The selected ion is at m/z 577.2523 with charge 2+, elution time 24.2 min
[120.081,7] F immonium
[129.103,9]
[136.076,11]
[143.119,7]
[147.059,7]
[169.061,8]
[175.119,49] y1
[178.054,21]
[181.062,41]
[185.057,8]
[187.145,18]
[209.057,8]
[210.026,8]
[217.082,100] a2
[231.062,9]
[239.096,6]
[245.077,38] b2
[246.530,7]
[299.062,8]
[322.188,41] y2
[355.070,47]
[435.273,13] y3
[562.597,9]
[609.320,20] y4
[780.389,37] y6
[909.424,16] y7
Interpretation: DEEGNC[Propionamide]IFR (90%)
Elemental formula: C47H72N14O18S
Precursor mass error: +2.7 ppm
Measured neutral mass: 1152.490 Da
Order not shown by the fragments: D1-E2, G4-N5

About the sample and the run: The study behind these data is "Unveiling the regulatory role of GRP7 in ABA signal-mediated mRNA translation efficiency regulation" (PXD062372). The sample is from Arabidopsis thaliana. The study examines how abscisic acid signalling regulates mRNA translation efficiency in Arabidopsis through the RNA-binding proteins GRP7 and GRP8. In this proteomics part, FLAG-tagged ribosomal protein eL18 was immunoprecipitated from transgenic seedlings to identify ribosome-associated proteins, with wild-type Col-0 seedlings as the negative control. Conditions of this sample: material: seedlings, 3 days old; strain: Col-0; genotype: wild type (no FLAG tag); extract: anti-FLAG immunoprecipitate; method: in-gel digest, nanoLC-MS/MS Q Exactive. Enzyme: trypsin. Fragmented by HCD.